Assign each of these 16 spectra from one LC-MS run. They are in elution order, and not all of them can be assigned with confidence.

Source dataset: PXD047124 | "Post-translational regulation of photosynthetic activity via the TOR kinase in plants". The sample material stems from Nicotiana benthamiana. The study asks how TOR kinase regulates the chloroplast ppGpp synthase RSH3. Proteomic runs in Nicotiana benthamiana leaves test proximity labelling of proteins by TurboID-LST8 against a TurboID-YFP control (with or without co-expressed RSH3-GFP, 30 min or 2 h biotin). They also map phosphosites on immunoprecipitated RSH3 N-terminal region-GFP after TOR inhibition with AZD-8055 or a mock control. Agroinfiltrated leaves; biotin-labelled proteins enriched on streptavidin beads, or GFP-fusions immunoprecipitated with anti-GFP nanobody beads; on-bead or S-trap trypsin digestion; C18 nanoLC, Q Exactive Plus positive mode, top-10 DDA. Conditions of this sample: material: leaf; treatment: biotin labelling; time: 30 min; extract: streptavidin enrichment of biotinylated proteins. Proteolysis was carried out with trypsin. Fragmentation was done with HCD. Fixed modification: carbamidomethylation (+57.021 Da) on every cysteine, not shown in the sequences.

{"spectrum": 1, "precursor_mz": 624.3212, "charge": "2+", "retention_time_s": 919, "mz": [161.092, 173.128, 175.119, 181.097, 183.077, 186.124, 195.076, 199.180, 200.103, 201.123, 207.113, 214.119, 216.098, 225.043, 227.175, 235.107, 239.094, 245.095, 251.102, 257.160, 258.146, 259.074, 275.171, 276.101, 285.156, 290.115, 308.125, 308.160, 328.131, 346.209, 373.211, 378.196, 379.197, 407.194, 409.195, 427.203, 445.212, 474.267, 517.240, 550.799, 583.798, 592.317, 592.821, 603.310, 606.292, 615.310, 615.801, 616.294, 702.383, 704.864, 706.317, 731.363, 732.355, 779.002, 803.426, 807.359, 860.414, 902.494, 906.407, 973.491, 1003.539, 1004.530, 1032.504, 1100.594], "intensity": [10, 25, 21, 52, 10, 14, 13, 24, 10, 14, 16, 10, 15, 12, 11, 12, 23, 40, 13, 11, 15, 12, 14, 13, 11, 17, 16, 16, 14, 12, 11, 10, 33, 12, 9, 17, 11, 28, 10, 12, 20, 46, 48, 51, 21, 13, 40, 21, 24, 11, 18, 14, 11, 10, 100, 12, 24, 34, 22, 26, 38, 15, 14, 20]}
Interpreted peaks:
275.171	y2 +QK
346.209	y3 +A
474.267	y4 +Q
603.310	y5 +E
702.383	y6 +V
803.426	y7 +T
902.494	y8 +V
1003.539	y9 +T
1100.594	y10 +P
550.799	y10(2+)
245.095	b2 +M[+15.9949]P
445.212	b4 +TV
257.160	y2-18
258.146	y2-17
181.097	b2-64
328.131	b3-18
427.203	b4-18
592.317	precursor-64(2+)
615.310	precursor-18(2+)
615.801	precursor-17(2+)
592.821	precursor-64(2+) iso1
Proposed peptide: M[+15.9949]PTVTVEQAQK
Match confidence: 75%
Neutral mass: 1246.628 Da

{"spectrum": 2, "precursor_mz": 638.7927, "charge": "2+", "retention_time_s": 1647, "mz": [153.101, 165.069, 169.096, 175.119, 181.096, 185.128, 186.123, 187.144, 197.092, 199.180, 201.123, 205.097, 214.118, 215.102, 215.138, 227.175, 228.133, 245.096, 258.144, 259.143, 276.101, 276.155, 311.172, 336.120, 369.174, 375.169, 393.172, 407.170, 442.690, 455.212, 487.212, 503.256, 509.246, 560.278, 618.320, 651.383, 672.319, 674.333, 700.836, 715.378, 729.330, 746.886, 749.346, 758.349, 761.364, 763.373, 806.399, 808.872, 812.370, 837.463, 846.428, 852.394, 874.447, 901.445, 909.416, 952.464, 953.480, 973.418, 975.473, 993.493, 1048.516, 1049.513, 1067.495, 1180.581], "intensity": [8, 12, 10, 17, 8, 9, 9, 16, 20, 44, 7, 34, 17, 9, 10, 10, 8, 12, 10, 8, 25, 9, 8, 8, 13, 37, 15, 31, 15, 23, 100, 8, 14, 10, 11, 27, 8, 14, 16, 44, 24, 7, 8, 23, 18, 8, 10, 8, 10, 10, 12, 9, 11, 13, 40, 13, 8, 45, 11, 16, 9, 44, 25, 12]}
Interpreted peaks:
509.246	y6
729.330	y8 +GY
973.418	y10 +PM[+15.9949]
487.212	y10(2+)
205.097	b2 +FG
812.370	y9-64
909.416	y10-64
455.212	y10-64(2+)
761.364	b8-64
375.169	int(YGGP)
Proposed peptide: FGVPM[+15.9949]GYGGPHAA
Match confidence: 80%
Neutral mass: 1275.571 Da

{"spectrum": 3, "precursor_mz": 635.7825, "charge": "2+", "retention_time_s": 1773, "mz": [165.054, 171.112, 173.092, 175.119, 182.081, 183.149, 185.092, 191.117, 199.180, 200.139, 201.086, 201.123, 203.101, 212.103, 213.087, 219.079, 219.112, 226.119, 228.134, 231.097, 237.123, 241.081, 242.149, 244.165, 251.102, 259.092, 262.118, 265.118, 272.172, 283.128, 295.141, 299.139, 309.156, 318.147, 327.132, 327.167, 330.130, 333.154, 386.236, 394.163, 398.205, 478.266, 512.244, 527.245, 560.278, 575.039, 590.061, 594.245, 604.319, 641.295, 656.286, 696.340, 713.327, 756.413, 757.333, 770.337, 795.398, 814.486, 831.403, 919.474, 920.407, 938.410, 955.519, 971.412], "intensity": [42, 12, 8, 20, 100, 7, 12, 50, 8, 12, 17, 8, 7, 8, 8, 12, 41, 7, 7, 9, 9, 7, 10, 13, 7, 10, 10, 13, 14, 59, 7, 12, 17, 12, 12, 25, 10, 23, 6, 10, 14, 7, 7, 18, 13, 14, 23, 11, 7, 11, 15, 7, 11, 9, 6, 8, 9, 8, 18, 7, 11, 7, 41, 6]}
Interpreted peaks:
182.081	y1 +Y
283.128	y2 +T
938.410	y8
219.112	b2 +AF
333.154	b3 +N
265.118	y2-18
394.163	y3-18
594.245	y5-18
920.407	y8-18
713.327	b7-17
971.412	b9-17
191.117	a2
309.156	int(PTQ-18)
327.167	int(PTQ)
330.130	int(AEE)
398.205	int(PTQA)
527.245	int(PTQAE)
656.286	int(PTQAEE)
Proposed peptide: AFNPTQAEETY
Match confidence: 70%
Neutral mass: 1269.550 Da

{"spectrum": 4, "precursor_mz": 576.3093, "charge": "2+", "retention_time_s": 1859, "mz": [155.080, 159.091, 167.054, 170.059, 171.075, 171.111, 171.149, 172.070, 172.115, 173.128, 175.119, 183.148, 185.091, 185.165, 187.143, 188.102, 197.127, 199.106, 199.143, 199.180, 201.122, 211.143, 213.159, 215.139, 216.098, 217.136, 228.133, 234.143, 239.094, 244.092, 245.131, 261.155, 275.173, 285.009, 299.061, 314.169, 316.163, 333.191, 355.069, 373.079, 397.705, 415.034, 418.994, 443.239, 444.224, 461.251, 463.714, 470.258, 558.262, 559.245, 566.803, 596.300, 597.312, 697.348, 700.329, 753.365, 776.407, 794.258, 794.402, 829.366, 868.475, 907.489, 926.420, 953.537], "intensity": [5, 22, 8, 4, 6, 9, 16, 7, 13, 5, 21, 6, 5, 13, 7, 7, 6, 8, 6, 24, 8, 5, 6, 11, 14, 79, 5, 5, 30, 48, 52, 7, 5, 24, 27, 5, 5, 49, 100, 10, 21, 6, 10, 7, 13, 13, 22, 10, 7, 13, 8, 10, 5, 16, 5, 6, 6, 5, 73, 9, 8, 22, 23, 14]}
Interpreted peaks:
596.300	y6
697.348	y7 +T
794.402	y8 +P
397.705	y8(2+)
907.489	y9 +L
245.131	b2 +MI
217.136	a2
216.098	int(GAS)
Proposed peptide: MILPTGASSFK
Match confidence: 70%
Neutral mass: 1150.604 Da

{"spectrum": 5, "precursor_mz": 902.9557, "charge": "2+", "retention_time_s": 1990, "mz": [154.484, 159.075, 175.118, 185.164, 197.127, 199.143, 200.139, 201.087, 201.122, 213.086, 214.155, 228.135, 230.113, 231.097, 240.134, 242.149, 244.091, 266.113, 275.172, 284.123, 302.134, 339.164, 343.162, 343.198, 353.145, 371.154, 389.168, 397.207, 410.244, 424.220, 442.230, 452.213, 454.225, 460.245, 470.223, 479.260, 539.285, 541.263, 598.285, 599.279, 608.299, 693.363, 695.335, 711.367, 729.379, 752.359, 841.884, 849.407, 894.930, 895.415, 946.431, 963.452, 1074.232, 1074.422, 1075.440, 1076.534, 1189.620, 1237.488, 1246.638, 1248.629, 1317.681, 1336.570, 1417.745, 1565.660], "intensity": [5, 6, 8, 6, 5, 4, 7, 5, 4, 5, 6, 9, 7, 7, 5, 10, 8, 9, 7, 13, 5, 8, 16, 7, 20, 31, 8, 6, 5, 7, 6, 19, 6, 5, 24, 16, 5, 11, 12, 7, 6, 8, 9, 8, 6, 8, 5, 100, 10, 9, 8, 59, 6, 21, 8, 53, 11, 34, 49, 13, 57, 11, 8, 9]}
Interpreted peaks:
275.172	y2 +QK
479.260	y4 +GF
608.299	y5 +E
695.335	y6 +S
752.359	y7 +G
849.407	y8 +P
963.452	y9 +N
1076.534	y10 +I
1189.620	y11 +I
1246.638	y12 +G
1317.681	y13 +A
231.097	b2 +ET
302.134	b3 +A
389.168	b4 +S
729.379	b8
946.431	y9-17
213.086	b2-18
284.123	b3-18
371.154	b4-18
470.223	b5-18
541.263	b6-18
598.285	b7-18
711.367	b8-18
159.075	int(AS)
200.139	int(IN-28)
228.135	int(IN)
242.149	int(AGI)
Proposed peptide: ETASVAGIINPGSEGFQK
Match confidence: 75%
Neutral mass: 1803.897 Da

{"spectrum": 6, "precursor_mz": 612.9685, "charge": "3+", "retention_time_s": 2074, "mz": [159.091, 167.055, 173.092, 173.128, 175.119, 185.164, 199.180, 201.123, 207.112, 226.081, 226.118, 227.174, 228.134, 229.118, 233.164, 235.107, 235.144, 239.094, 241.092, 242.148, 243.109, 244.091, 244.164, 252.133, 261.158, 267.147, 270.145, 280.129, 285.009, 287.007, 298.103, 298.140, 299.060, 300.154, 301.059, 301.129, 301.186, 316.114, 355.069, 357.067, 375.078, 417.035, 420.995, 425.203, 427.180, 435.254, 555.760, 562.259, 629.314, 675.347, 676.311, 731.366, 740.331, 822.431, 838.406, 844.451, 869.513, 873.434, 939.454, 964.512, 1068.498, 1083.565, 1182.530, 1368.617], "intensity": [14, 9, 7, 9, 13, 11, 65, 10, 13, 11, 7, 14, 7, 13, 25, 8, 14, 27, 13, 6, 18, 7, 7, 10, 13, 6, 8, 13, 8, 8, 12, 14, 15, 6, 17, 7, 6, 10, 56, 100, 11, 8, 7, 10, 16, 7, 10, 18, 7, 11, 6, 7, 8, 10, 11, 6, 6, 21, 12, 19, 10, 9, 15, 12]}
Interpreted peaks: none made
Proposed peptide: unknown
Neutral mass: 1835.884 Da

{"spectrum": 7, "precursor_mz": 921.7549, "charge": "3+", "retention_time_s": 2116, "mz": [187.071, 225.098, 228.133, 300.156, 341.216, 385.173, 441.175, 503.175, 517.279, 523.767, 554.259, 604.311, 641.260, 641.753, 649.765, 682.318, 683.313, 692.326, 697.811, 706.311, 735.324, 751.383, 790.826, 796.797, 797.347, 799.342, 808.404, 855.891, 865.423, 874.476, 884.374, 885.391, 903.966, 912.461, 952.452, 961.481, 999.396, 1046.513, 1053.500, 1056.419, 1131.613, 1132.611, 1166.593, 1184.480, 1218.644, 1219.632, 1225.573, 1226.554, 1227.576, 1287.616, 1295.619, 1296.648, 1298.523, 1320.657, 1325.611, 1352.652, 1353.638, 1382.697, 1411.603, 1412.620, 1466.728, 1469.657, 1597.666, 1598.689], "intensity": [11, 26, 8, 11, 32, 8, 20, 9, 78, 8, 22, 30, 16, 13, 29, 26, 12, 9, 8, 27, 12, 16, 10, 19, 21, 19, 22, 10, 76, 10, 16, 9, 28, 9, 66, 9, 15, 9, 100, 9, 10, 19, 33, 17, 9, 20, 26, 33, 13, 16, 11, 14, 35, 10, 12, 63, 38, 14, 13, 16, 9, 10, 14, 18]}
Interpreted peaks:
517.279	y4
604.311	y5 +S
751.383	y6 +F
808.404	y7 +G
865.423	y8 +G
952.452	y9 +S
1053.500	y10 +T
1166.593	y11 +I
1295.619	y12 +E
1352.652	y13 +G
1226.554	y23(2+)
225.098	b2 +SH
441.175	b4 +SE
554.259	b5 +I
682.318	b6 +Q
797.347	b7 +D
884.374	b8 +S
999.396	b9 +N[+0.9840]
1056.419	b10 +G
1184.480	b11 +Q
1298.523	b12 +N
649.765	b12(2+)
1411.603	b13 +I
706.311	b13(2+)
1597.666	b15 +GE
799.342	b15(2+)
855.891	b16(2+) +I
641.260	b12-17(2+)
790.826	b15-17(2+)
187.071	int(GE)
228.133	int(NI)
300.156	int(IGE)
Proposed peptide: SHSEIQDSN[+0.9840]GQNIGEITSGGFSPCLK
Match confidence: 99%
Theoretical neutral mass: 2762.2454 Da; Neutral mass: 2762.243 Da

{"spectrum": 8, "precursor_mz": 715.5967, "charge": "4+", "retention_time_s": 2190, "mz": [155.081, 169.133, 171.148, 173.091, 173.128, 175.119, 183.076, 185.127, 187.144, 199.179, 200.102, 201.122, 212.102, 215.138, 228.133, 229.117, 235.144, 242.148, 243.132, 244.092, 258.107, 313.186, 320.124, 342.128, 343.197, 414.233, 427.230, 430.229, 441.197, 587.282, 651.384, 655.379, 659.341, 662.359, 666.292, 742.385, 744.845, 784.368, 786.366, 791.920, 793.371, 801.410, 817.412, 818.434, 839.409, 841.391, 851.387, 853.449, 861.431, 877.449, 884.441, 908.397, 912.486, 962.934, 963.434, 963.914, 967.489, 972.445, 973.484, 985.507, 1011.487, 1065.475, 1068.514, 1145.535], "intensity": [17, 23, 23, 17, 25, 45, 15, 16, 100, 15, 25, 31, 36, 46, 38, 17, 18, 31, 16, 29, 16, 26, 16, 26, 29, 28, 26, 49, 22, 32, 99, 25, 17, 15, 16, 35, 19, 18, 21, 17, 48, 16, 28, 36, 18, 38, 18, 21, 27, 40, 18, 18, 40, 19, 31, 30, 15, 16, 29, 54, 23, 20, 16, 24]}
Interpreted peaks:
430.229	y4
817.412	y7 +GW[+15.9949]K
985.507	y9 +PA
1145.535	y10 +C
744.845	y13(2+) +DEV
793.371	y14(2+) +P
215.138	b2 +TL
343.197	b3 +Q
414.233	b4 +A
655.379	b6 +LQ
818.434	b7 +Y
742.385	y6-18
967.489	y9-18
784.368	y14-18(2+)
841.391	y15-18(2+)
962.934	y17-18(2+)
801.410	b7-17
187.144	a2
313.186	int(LQA)
342.128	int(PDE)
441.197	int(PDEV)
963.434	y17-18(2+) iso1
Proposed peptide: TLQALQYVQDNPDEVCPAGW[+15.9949]KPGEK
Match confidence: 35%
Neutral mass: 2858.358 Da

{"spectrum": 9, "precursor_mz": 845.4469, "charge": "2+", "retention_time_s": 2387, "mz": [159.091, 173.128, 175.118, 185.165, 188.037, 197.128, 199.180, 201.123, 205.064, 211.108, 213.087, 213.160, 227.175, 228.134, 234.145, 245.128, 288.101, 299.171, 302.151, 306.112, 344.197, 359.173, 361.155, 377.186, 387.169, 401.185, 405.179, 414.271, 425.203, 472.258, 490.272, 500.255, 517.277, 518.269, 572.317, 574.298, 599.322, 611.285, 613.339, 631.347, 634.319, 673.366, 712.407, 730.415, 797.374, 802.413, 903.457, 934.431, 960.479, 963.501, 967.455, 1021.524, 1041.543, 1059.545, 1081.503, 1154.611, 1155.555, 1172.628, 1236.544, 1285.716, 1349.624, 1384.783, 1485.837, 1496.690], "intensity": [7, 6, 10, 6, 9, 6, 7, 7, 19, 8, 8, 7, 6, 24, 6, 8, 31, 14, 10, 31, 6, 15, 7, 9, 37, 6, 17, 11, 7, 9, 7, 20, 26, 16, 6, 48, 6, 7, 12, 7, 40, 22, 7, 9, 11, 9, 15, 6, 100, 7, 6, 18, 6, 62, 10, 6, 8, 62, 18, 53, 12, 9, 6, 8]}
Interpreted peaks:
234.145	y2 +SK
517.277	y4 +PW
574.298	y5 +G
673.366	y6 +V
802.413	y7 +E
903.457	y8 +T
960.479	y9 +G
1059.545	y10 +V
1172.628	y11 +L
1285.716	y12 +I
1384.783	y13 +V
500.255	y4-17
1041.543	y10-18
1154.611	y11-18
185.165	int(VI-28)
199.180	int(IL-28)
213.160	int(VI)
227.175	int(IL)
159.091	imm W
Proposed peptide: GMN[+0.9840]VILVGTEVGPWSK picked at isotope +2
Match confidence: 55%
Not ruled out: GMNVILVGTEVGPWSK picked at isotope +3 (confidence 35%)
Neutral mass: 1688.879 Da (M+2 peak)

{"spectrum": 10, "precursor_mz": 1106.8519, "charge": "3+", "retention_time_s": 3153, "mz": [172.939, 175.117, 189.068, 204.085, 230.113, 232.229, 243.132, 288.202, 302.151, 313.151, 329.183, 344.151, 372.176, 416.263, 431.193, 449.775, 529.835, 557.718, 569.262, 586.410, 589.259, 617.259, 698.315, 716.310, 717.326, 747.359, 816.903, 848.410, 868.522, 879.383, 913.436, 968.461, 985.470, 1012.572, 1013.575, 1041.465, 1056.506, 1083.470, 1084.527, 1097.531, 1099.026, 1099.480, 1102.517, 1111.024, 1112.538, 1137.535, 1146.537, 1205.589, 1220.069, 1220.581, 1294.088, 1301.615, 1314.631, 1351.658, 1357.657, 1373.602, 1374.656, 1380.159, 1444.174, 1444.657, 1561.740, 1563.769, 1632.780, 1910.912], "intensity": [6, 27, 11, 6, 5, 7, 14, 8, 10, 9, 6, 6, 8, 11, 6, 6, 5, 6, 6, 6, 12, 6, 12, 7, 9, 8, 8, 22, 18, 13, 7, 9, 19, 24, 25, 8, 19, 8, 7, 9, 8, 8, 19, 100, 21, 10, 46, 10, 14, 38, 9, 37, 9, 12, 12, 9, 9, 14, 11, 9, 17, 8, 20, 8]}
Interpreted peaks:
175.117	y1 +R
416.263	y3 +IQ
747.359	y6 +SED
848.410	y7 +T
985.470	y8 +H
1056.506	y9 +A
1357.657	y12 +TSL
1561.740	y14 +GF
1632.780	y15 +A
816.903	y15(2+)
1111.024	y20(2+)
1146.537	y21(2+) +A
1220.069	y22(2+) +F
1301.615	y23(2+) +Y
1444.174	y26(2+) +EGV
189.068	b2 +GM
302.151	b3 +L
431.193	b4 +E
617.259	b6 +EG
716.310	b7 +V
879.383	b8 +Y
968.461	y8-17
1102.517	y20-17(2+)
1137.535	y21-18(2+)
698.315	b7-18
589.259	a6
243.132	int(LE)
313.151	int(PSQ)
372.176	int(LEE)
1220.581	y22(2+) iso1
Proposed peptide: GMLEEGVYFAPSQFEAGFTSLAHTSEDIQR picked at isotope +1
Match confidence: 99%
Theoretical neutral mass: 3316.5347 Da; Neutral mass: 3317.534 Da (M+1 peak)

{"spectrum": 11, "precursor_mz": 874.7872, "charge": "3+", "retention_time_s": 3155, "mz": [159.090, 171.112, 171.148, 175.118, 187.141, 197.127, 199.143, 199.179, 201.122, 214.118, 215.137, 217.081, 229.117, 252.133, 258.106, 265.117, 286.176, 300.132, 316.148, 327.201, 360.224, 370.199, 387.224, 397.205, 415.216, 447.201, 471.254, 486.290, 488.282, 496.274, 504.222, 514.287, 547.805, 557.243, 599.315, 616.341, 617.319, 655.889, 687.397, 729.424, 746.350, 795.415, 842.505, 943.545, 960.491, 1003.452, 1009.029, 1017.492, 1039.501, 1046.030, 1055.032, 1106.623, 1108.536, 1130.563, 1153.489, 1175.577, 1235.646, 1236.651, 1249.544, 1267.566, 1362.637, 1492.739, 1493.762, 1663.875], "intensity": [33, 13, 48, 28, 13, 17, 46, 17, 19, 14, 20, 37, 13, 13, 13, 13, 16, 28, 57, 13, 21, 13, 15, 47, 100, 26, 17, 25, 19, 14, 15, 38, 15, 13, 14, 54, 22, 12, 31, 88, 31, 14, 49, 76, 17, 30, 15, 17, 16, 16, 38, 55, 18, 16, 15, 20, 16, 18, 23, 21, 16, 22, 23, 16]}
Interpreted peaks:
360.224	y3 +NVK
488.282	y4 +Q
616.341	y5 +Q
729.424	y6 +L
842.505	y7 +L
943.545	y8 +T
1106.623	y9 +Y
1235.646	y10 +E
1492.739	y12 +EQ
1055.032	y17(2+)
199.143	b2 +VV
286.176	b3 +S
415.216	b4 +E
514.287	b5 +V
960.491	b8 +PW[+15.9949]F
1017.492	b9 +G
471.254	y4-17
599.315	y5-17
1046.030	y17-18(2+)
397.205	b4-18
496.274	b5-18
795.415	b7-18
171.148	a2
387.224	a4
486.290	a5
171.112	int(GI)
197.127	int(VP)
201.122	int(EV-28)
214.118	int(NV)
215.137	int(TL)
217.081	int(SE)
229.117	int(EV)
258.106	int(EQ)
265.117	int(YT)
300.132	int(PW[+15.9949])
316.148	int(VSE)
447.201	int(PW[+15.9949]F)
504.222	int(PW[+15.9949]FG)
746.350	int(PW[+15.9949]FGIE)
159.090	imm W
1236.651	y10 iso1
Proposed peptide: VVSEVPW[+15.9949]FGIEQEYTLLQQNVK
Match confidence: 70%
Not ruled out: VVSEVP[+15.9949]WFGIEQEYTLLQQNVK (confidence 5%)
Neutral mass: 2621.340 Da

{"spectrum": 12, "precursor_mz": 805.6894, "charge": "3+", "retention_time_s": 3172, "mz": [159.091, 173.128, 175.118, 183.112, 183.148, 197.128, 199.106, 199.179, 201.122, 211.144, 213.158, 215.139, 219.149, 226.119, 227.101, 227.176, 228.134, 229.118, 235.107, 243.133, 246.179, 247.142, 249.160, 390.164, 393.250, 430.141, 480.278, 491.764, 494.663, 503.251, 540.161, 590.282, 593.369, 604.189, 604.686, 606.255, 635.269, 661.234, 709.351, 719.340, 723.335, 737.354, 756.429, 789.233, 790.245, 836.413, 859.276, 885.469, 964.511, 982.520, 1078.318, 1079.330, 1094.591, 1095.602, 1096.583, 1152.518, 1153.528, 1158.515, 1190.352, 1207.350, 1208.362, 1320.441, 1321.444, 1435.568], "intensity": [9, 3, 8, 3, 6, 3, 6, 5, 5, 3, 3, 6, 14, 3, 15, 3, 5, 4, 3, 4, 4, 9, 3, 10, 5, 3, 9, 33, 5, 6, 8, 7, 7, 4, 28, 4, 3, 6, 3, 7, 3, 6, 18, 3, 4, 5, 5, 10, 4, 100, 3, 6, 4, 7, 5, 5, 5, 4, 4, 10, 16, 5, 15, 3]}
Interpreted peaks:
246.179	y2 +VK
393.250	y3 +F
197.128	y3(2+)
480.278	y4 +S
593.369	y5 +L
756.429	y6 +Y
885.469	y7 +E
982.520	y8 +P
491.764	y8(2+)
1095.602	y9 +I
247.142	b2 +VF
789.233	b6
1078.318	b8 +CE
1207.350	b9 +E
1320.441	b10 +L
964.511	y8-18
1190.352	b9-17
219.149	a2
173.128	int(LS-28)
183.112	int(LS-18)
183.148	int(IP-28)
199.106	int(PE-28)
199.179	int(LI-28)
201.122	int(LS)
211.144	int(IP)
215.139	int(EL-28)
227.101	int(PE)
227.176	int(LI)
235.107	int(SF)
243.133	int(EL)
390.164	int(PEY)
503.251	int(IPEY)
590.282	int(PEYLS)
Proposed peptide: VFIM[+15.9949]DNCEELIPEYLSFVK with an iron(III) ion in place of three protons (+52.911 Da) (unlocalised)
Match confidence: 90%
Neutral mass: 2414.046 Da

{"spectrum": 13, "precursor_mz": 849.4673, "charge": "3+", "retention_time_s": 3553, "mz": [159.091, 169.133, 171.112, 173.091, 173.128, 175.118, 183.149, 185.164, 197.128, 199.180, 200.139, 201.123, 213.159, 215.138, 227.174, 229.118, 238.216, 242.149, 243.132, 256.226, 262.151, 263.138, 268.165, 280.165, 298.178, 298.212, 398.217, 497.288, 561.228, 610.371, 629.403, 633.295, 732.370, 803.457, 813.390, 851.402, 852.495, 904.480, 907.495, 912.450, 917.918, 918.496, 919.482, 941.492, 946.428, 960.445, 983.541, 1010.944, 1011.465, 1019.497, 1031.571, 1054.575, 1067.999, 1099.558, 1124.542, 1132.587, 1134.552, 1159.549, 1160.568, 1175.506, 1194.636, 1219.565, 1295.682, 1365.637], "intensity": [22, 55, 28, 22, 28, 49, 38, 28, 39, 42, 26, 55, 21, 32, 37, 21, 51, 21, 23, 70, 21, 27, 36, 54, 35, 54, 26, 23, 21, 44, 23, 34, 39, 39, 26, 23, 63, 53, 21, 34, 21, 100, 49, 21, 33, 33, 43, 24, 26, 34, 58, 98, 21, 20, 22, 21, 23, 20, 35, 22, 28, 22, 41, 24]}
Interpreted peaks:
629.403	y6
803.457	y8 +SS
918.496	y9 +D
1031.571	y10 +I
1194.636	y11 +Y
1295.682	y12 +T
398.217	b3 +IHF
497.288	b4 +V
610.371	b5 +I
852.495	b7 +LE
983.541	b8 +M
1054.575	b9 +A
1099.558	b20-17(2+)
268.165	int(APV)
280.165	int(PVT-18)
298.178	int(PVT)
Proposed peptide: IHFVILEMAPVTYIDSSAVQALK picked at isotope +1
Match confidence: 99%
Theoretical neutral mass: 2544.3662 Da; Neutral mass: 2545.380 Da (M+1 peak)

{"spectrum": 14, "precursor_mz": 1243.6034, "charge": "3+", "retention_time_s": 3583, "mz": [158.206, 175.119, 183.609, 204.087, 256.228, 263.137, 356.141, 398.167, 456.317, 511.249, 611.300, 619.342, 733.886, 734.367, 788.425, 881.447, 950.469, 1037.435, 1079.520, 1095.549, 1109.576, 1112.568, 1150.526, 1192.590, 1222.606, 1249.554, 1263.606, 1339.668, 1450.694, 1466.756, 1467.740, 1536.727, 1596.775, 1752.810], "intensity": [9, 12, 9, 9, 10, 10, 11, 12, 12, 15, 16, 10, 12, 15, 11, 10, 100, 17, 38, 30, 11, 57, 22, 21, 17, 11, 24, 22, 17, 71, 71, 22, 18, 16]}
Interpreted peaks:
175.119	y1 +R
611.300	y4 +LCY
950.469	y7 +PLE
1079.520	y8 +E
1192.590	y9 +L
1339.668	y10 +F
1596.775	y12 +EQ
1112.568	b10
1467.740	b13 +PEE
734.367	b13(2+)
1095.549	b10-17
1450.694	b13-17
Proposed peptide: QLLAHGYSEIPEEATYTNIEQFLEPLELCYR picked at isotope +2
Match confidence: 60%
Not ruled out: QLLAHGYSEIPEEATYTN[+0.9840]IEQFLEPLELCYR picked at isotope +1 (confidence 25%)
Neutral mass: 3727.788 Da (M+2 peak)

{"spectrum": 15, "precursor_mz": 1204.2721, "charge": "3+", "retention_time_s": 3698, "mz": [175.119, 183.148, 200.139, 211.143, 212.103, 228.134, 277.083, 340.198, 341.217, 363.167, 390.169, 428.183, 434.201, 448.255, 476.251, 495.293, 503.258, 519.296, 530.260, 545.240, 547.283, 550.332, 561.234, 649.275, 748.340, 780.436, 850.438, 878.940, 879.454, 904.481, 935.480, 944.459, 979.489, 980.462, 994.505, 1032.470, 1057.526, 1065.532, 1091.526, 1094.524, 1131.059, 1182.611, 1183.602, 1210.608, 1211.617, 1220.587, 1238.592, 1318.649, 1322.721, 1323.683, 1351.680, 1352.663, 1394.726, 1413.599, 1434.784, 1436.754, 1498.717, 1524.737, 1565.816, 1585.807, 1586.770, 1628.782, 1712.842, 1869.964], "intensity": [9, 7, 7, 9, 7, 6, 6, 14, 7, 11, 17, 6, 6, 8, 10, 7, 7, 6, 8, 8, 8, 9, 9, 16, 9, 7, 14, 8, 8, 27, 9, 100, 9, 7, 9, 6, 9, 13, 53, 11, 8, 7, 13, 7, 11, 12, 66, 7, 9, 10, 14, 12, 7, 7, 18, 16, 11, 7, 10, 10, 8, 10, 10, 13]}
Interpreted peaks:
175.119	y1 +R
649.275	y5
748.340	y6 +V
944.459	y8 +PV
1091.526	y9 +F
1238.592	y10 +F
1351.680	y11 +I
1498.717	y12 +M[+15.9949]
363.167	b3 +FTN
476.251	b4 +I
547.283	b5 +A
878.940	b17(2+)
1869.964	b18 +I
935.480	b18(2+)
1220.587	y10-18
530.260	b5-17
448.255	a4
519.296	a5
183.148	int(PI-28)
200.139	int(NI-28)
211.143	int(PI)
212.103	int(PGG)
228.134	int(NI)
277.083	int(EM[+15.9949])
340.198	int(PGGK)
390.169	int(LEM[+15.9949])
550.332	int(PGGKPI)
Proposed peptide: FTNIAPGGKPISVTDEEILEM[+15.9949]IFFPVVNEACR picked at isotope +1
Match confidence: 90%
Theoretical neutral mass: 3608.7895 Da; Neutral mass: 3609.794 Da (M+1 peak)

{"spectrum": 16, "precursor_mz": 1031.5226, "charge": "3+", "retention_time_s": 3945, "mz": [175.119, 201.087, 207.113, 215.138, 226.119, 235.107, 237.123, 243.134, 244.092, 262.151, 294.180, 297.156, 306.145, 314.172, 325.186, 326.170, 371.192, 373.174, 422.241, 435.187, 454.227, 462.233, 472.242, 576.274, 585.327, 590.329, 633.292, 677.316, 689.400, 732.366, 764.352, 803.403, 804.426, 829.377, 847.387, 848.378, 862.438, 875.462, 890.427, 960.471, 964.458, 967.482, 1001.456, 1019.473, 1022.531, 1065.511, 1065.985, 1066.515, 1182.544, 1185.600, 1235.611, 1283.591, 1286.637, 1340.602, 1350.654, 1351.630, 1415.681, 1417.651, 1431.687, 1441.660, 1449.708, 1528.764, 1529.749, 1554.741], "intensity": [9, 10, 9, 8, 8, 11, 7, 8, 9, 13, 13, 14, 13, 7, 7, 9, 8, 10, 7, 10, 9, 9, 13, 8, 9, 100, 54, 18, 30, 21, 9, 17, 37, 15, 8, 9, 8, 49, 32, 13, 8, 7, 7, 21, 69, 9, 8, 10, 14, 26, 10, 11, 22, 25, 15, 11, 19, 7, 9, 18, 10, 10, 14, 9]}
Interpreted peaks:
294.180	y2 +FK
422.241	y4 +GA
590.329	y6 +PA
689.400	y7 +V
804.426	y8 +D
875.462	y9 +A
1022.531	y10 +F
1185.600	y11 +Y
1286.637	y12 +T
1415.681	y13 +E
1528.764	y14 +I
235.107	b2 +AY
306.145	b3 +A
435.187	b4 +E
677.316	b6 +LE
764.352	b7 +S
1065.511	b10 +TLS
1235.611	b12 +GL
1350.654	b13 +D
1449.708	b14 +V
862.438	y16-17(2+)
847.387	b8-18
960.471	b9-18
1431.687	b14-18
207.113	a2
201.087	int(AE)
215.138	int(TL)
226.119	int(PAG)
243.134	int(EL)
297.156	int(PAGA)
314.172	int(AEL)
325.186	int(VPAG)
373.174	int(SGLD)
1066.515	b10 iso1
Proposed peptide: AYAELESTLSGLDVLIETYFADVPAGAFK picked at isotope +2
Match confidence: 99%
Theoretical neutral mass: 3089.5485 Da; Neutral mass: 3091.546 Da (M+2 peak)